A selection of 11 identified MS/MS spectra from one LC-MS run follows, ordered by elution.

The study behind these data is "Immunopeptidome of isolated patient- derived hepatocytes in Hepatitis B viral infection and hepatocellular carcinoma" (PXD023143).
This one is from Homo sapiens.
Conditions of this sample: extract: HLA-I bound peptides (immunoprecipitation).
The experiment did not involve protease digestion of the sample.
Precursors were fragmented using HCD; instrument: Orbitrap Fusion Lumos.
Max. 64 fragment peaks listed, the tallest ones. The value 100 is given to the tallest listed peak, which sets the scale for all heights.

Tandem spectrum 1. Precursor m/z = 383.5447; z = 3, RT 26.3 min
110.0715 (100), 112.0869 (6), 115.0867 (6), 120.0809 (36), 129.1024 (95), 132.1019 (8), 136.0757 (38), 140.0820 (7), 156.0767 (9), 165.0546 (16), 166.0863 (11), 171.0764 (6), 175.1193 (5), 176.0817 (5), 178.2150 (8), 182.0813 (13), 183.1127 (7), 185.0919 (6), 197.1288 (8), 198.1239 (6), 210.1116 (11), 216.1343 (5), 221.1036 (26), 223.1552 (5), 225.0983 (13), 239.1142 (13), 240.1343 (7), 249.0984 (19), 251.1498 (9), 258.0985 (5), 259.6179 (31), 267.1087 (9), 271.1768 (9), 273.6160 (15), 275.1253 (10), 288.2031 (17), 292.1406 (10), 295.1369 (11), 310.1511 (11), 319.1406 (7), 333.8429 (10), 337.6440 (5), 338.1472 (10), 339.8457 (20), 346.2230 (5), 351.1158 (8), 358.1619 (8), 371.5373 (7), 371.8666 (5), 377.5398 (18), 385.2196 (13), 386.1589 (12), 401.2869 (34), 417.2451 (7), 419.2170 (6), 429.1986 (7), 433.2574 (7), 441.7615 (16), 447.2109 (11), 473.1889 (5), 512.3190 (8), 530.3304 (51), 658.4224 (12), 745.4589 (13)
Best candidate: EHHSKELRL
How sure: 99%
Molecular formula: C49H81N17O15
From protein: Filamin-A-interacting protein 1 (FILIP1, Q7Z7B0)
Order not fixed by the main ion series: E1-H2
What each peak is:
y1+	132.1019
y2+	288.2031
y3+	401.2869
y4+	530.3304
y5+	658.4224
y6+	745.4589
y7++	441.7615
b2+	267.1087
b5++	310.1511
y2-NH3+	271.1768
y4-H2O+	512.3190
b2-H2O+	249.0984
b3-H2O+	386.1589
b4-H2O+	473.1889
a2+	239.1142
parent-H2O+++	377.5398
Imm-H	110.0715
Imm-R-NH3	112.0869

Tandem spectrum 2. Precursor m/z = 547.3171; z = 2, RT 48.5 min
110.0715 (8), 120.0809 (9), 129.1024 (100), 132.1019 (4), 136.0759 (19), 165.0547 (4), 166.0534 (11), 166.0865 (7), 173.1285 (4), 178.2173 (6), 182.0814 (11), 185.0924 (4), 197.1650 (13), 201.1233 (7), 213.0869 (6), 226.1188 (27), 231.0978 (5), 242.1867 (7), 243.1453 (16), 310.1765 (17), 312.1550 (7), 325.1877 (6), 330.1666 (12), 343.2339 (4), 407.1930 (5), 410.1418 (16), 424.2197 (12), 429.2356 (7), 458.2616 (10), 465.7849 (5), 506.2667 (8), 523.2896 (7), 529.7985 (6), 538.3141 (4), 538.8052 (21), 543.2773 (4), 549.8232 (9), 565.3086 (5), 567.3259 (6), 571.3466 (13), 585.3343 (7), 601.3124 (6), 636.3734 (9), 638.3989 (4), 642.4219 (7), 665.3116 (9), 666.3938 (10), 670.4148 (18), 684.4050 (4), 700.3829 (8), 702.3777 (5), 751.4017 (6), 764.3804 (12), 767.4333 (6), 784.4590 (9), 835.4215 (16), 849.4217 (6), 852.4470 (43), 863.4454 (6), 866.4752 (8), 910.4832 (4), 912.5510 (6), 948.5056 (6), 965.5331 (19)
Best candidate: KITDIVNKY
How sure: 99%
Molecular formula: C50H84N12O15
From protein: Ral GTPase-activating protein subunit beta (RALGAPB, Q86X10)
Order not fixed by the main ion series: none
What each peak is:
y1+	182.0814
y2+	310.1765
y3+	424.2197
y4+	523.2896
y5+	636.3734
y6+	751.4017
y7+	852.4470
y8+	965.5331
b2+	242.1867
b3+	343.2339
b4+	458.2616
b5+	571.3466
b6+	670.4148
b7+	784.4590
b8+	912.5510
y3-NH3+	407.1930
y4-NH3+	506.2667
y7-NH3+	835.4215
y8-NH3+	948.5056
b7-NH3+	767.4333
a6+	642.4219
parent-H2O++	538.3141
parent-NH3++	538.8052
NK internal	243.1453
ITD-H2O internal	312.1550
ITD internal	330.1666
TDIV internal	429.2356
Imm-Y	136.0759

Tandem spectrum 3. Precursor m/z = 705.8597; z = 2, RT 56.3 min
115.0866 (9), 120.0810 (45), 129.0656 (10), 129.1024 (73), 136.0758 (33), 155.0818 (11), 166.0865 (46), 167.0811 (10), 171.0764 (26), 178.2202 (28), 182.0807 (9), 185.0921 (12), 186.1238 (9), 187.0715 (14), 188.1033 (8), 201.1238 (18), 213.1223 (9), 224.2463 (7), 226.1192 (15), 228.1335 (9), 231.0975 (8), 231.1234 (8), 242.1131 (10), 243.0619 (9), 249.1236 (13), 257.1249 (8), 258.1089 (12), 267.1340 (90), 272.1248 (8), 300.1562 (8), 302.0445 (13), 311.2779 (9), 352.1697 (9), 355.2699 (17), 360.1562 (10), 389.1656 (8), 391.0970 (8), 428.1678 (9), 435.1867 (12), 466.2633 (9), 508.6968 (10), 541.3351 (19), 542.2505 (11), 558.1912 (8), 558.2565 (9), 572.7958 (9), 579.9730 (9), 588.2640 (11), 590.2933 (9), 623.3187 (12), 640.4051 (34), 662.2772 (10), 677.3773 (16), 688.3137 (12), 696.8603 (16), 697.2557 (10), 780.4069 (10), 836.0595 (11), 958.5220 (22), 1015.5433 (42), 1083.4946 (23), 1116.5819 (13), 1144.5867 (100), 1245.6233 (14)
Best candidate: KLIGEVSSGSGETF
How sure: 99%
Molecular formula: C61H99N15O23
From protein: Allograft inflammatory factor 1 (AIF1, P55008)
Order not fixed by the main ion series: K1-I3, G4-E5, S7-S10
What each peak is:
y1+	166.0865
y2+	267.1340
b3+	355.2699
b5+	541.3351
b6+	640.4051
b10+	958.5220
b11+	1015.5433
b12+	1144.5867
b12++	572.7958
b13+	1245.6233
b13++	623.3187
y2-H2O+	249.1236
y4-H2O+	435.1867
parent-H2O++	696.8603
GE internal	187.0715
ET internal	231.0975
IGE internal	300.1562
Imm-F	120.0810

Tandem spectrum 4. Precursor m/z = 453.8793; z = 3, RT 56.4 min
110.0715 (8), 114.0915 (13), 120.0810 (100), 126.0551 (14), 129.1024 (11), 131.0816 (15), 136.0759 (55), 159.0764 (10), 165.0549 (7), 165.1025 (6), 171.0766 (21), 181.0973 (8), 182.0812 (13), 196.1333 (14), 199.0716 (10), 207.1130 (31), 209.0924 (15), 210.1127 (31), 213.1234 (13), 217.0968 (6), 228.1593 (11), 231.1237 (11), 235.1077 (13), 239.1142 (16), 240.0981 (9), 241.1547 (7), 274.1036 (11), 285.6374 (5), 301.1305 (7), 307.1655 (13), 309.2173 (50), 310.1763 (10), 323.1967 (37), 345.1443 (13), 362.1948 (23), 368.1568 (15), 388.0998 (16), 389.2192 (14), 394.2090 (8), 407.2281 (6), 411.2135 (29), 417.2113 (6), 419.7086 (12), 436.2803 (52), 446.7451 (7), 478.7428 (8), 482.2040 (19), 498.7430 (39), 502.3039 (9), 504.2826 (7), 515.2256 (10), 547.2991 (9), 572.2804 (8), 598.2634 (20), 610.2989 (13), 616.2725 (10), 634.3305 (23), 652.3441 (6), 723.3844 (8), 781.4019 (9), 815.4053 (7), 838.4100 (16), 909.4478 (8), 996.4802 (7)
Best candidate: ESFSADIKHYY
How sure: 99%
Molecular formula: C63H86N14O20
From protein: Corticosteroid-binding globulin (SERPINA6, P08185)
Order not fixed by the main ion series: E1-S2
What each peak is:
y1+	182.0812
y2+	345.1443
y3+	482.2040
y4+	610.2989
y5+	723.3844
y5++	362.1948
y6+	838.4100
y6++	419.7086
y7+	909.4478
y8+	996.4802
y8++	498.7430
y9++	572.2804
b2-H2O+	199.0716
SAD internal	274.1036
Imm-H	110.0715
Imm-F	120.0810
Imm-Y	136.0759

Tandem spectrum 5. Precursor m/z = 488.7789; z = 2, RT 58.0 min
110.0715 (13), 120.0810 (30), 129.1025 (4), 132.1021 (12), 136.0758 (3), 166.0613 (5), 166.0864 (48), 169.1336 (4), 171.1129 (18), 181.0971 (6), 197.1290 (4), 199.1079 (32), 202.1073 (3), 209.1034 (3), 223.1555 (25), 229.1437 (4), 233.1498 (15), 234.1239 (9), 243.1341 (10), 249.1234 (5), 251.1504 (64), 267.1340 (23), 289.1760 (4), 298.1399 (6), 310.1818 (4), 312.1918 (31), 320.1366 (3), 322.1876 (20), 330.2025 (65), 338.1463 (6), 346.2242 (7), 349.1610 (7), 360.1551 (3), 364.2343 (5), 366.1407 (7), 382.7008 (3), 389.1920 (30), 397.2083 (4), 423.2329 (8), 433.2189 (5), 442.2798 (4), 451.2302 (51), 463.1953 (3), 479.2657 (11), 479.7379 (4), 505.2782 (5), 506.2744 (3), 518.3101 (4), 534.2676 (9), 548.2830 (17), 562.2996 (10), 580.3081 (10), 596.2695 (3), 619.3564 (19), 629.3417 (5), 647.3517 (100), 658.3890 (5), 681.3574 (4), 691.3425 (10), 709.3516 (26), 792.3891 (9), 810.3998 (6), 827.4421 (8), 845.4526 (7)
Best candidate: LHAEPVPTL
How sure: 99%
Molecular formula: C45H73N11O13
From protein: Sialoadhesin (SIGLEC1, Q9BZZ2)
Order not fixed by the main ion series: L1-H2
What each peak is:
y1+	132.1021
y2+	233.1498
y3+	330.2025
b2+	251.1504
b3+	322.1876
b4+	451.2302
b5+	548.2830
b6+	647.3517
b8+	845.4526
b8++	423.2329
y3-H2O+	312.1918
b4-H2O+	433.2189
b6-H2O+	629.3417
b8-H2O+	827.4421
a2+	223.1555
a6+	619.3564
PV-CO internal	169.1336
PT-CO internal	171.1129
PT-H2O internal	181.0971
PV internal	197.1290
PT internal	199.1079
HA internal	209.1034
AEP internal	298.1399
HAE-H2O internal	320.1366
HAE internal	338.1463
AEPV internal	397.2083
Imm-H	110.0715

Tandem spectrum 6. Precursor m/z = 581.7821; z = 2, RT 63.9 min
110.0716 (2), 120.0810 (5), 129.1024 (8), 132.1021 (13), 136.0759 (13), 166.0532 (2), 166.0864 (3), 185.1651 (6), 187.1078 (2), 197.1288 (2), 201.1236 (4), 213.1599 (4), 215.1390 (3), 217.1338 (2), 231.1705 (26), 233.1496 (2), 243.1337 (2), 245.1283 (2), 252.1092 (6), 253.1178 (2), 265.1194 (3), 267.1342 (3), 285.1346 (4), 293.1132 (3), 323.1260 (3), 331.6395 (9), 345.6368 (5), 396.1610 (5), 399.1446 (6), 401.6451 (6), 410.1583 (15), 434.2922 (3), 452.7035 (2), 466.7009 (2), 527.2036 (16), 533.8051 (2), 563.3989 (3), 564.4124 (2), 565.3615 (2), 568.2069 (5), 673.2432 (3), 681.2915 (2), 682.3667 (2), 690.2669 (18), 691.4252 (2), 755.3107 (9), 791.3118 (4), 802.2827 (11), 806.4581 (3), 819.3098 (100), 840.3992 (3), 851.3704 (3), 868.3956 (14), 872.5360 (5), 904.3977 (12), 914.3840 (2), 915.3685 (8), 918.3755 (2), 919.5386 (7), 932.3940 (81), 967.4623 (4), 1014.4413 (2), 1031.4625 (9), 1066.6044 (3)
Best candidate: NHM[Oxidation]QYEIVI
How sure: 99%
Molecular formula: C51H79N13O16S
From protein: Inter-alpha-trypsin inhibitor heavy chain H1 (ITIH1, P19827)
Order not fixed by the main ion series: N1-H2
What each peak is:
y1+	132.1021
y2+	231.1705
b2+	252.1092
b3+	399.1446
b4+	527.2036
b5+	690.2669
b5++	345.6368
b6+	819.3098
b6++	410.1583
b7+	932.3940
b7++	466.7009
b8+	1031.4625
y2-H2O+	213.1599
b5-NH3+	673.2432
b6-CH4SO+	755.3107
b6-NH3+	802.2827
b6-NH3++	401.6451
b7-CH4SO+	868.3956
b7-H2O+	914.3840
b7-NH3+	915.3685
b8-CH4SO+	967.4623
b8-NH3+	1014.4413
a6+	791.3118
a7+	904.3977
EI-CO internal	215.1390
EI internal	243.1337
YE-CO internal	265.1194
YE internal	293.1132
M[Oxidation]QYE internal	568.2069
Imm-H	110.0716
Imm-Y	136.0759

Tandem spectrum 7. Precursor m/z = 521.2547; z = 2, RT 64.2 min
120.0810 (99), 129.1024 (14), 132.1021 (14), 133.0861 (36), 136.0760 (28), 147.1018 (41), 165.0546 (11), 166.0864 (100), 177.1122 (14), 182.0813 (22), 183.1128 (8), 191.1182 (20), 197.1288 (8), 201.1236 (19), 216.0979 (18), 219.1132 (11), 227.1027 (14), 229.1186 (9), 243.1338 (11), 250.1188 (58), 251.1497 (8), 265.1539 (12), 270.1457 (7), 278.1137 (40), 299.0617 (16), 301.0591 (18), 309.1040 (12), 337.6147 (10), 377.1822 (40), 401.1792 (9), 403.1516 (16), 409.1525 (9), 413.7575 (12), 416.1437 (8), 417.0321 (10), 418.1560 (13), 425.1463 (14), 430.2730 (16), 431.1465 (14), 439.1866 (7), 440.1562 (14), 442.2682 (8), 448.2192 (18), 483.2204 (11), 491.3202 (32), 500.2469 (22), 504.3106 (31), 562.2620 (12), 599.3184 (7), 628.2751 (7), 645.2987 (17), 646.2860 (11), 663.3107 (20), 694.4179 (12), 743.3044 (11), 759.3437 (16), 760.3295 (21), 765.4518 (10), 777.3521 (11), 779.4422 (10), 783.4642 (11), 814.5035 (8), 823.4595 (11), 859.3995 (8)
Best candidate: NYVANTNVF
How sure: 99%
Molecular formula: C47H68N12O15
From protein: Phosphatidylinositol 3,4,5-trisphosphate-dependent Rac exchanger 1 protein (PREX1, Q8TCU6)
Order not fixed by the main ion series: N1-Y2
What each peak is:
y1+	166.0864
y2+	265.1539
b2+	278.1137
b3+	377.1822
b4+	448.2192
b5+	562.2620
b6+	663.3107
b7+	777.3521
b6-H2O+	645.2987
b6-NH3+	646.2860
b7-H2O+	759.3437
b7-NH3+	760.3295
b8-NH3+	859.3995
a2+	250.1188
NT internal	216.0979
ANTN internal	401.1792
Imm-F	120.0810
Imm-Y	136.0760

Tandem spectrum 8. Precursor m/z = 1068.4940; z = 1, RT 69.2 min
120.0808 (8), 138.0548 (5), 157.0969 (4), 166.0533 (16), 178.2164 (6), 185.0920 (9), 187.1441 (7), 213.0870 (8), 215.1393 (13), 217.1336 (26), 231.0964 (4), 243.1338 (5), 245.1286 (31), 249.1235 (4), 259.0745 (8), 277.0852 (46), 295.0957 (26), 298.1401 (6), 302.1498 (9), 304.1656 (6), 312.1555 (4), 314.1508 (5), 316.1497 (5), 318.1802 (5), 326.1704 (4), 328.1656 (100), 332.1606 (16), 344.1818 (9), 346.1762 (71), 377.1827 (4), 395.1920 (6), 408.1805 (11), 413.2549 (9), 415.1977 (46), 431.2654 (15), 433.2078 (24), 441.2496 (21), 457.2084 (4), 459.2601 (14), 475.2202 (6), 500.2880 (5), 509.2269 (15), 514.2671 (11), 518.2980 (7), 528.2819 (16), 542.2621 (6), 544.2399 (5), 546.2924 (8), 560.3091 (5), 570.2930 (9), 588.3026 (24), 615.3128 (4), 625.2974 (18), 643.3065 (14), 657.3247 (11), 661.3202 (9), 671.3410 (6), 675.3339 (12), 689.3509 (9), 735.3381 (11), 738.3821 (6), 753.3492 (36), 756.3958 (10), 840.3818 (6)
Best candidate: EVSPFTIEM[Oxidation]
How sure: 99%
Molecular formula: C47H73N9O17S
From protein: Apolipoprotein B-100 (APOB, P04114)
Order not fixed by the main ion series: E1-V2, P4-F5
What each peak is:
y1+	166.0533
y2+	295.0957
y3+	408.1805
y4+	509.2269
y6+	753.3492
y7+	840.3818
b3+	316.1497
b6+	661.3202
y2-CH4SO+	231.0964
y2-H2O+	277.0852
y3-CH4SO+	344.1818
y6-CH4SO+	689.3509
y6-H2O+	735.3381
b4-H2O+	395.1920
b5-H2O+	542.2621
b6-H2O+	643.3065
b7-H2O+	756.3958
SPF-H2O internal	314.1508
PFT-H2O internal	328.1656
SPF internal	332.1606
PFT internal	346.1762
SPFT internal	433.2078
PFTI internal	459.2601
PFTIE internal	588.3026
Imm-F	120.0808

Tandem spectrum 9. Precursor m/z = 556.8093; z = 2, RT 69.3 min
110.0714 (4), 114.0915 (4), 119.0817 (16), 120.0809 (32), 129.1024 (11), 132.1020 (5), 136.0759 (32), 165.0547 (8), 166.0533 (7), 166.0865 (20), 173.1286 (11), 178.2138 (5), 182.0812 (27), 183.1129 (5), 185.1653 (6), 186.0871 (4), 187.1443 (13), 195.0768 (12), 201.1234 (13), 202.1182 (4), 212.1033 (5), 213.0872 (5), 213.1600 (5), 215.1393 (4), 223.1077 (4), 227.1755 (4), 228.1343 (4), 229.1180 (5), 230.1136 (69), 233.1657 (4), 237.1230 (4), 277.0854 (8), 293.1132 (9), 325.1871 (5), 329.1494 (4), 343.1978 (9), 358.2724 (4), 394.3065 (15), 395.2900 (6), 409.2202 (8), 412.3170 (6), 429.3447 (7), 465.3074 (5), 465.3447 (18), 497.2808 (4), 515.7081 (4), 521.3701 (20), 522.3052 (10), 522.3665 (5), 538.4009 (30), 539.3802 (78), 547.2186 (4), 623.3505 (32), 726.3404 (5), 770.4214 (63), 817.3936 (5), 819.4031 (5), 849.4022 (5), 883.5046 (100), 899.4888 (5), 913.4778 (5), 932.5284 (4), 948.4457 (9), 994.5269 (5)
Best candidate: TQLFTIARY
How sure: 99%
Molecular formula: C52H81N13O14
From protein: Zinc finger SWIM domain-containing protein 6 (ZSWIM6, Q9HCJ5)
Order not fixed by the main ion series: T1-Q2, A7-R8
What each peak is:
y1+	182.0812
y3+	409.2202
y4+	522.3052
y5+	623.3505
y6+	770.4214
y7+	883.5046
b2+	230.1136
b3+	343.1978
y8-H2O++	497.2808
b2-H2O+	212.1033
b2-NH3+	213.0872
b3-H2O+	325.1871
a2+	202.1182
TI-CO internal	187.1443
TI internal	215.1393
Imm-F	120.0809
Imm-Y	136.0759

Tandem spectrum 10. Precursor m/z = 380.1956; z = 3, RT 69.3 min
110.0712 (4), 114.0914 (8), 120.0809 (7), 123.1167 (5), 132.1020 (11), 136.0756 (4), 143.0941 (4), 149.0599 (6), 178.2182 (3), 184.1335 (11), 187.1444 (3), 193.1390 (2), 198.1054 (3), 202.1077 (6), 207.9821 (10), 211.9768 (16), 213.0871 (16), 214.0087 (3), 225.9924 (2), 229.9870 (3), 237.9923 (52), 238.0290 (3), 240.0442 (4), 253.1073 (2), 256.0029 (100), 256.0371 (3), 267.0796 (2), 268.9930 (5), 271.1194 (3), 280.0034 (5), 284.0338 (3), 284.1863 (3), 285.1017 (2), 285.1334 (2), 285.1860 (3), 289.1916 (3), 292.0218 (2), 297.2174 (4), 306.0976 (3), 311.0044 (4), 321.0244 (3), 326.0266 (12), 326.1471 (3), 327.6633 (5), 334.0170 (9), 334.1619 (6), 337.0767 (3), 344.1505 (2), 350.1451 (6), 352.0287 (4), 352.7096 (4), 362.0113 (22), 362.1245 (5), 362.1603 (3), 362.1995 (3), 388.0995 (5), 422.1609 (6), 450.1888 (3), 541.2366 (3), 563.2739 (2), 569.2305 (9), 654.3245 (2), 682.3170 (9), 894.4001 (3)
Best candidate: M[Oxidation]HHFIPDLL
How sure: 90%
Molecular formula: C53H79N13O13S
From protein: Paired amphipathic helix protein Sin3a (SIN3A, Q96ST3)
Order not fixed by the main ion series: M1-H2, P6-D7
What each peak is:
y1+	132.1020
b2+	285.1017
b3+	422.1609
b4+	569.2305
b5+	682.3170
b7+	894.4001
y1-H2O+	114.0914
a4+	541.2366
Imm-H	110.0712
Imm-F	120.0809

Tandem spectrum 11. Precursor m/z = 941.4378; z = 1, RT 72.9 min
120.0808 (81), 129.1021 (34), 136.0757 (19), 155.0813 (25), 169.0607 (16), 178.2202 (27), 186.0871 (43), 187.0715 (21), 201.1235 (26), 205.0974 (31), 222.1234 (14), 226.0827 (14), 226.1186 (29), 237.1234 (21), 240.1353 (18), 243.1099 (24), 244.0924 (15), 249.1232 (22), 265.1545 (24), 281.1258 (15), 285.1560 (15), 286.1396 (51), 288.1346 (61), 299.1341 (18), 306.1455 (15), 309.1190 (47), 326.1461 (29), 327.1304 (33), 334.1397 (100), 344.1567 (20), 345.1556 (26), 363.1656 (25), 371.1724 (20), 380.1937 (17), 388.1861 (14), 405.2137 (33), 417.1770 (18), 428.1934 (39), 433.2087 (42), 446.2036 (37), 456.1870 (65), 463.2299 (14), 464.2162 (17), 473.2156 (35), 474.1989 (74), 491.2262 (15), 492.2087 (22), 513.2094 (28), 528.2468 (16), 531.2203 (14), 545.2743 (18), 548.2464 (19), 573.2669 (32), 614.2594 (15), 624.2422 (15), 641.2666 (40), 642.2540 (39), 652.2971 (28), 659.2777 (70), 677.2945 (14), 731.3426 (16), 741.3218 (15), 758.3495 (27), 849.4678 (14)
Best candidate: GQGTFGEVF
How sure: 99%
Molecular formula: C43H60N10O14
From protein: Cyclin-dependent kinase 9 (CDK9, P50750)
Order not fixed by the main ion series: G1-Q2, V8-F9
What each peak is:
y2+	265.1545
b2+	186.0871
b3+	243.1099
b4+	344.1567
b5+	491.2262
b6+	548.2464
b7+	677.2945
y4-H2O+	433.2087
b4-H2O+	326.1461
b4-NH3+	327.1304
b5-H2O+	473.2156
b5-NH3+	474.1989
b6-NH3+	531.2203
b7-H2O+	659.2777
b8-H2O+	758.3495
a5+	463.2299
GEV internal	286.1396
GTF-H2O internal	288.1346
GTF internal	306.1455
FGE internal	334.1397
GTFG internal	363.1656
Imm-F	120.0808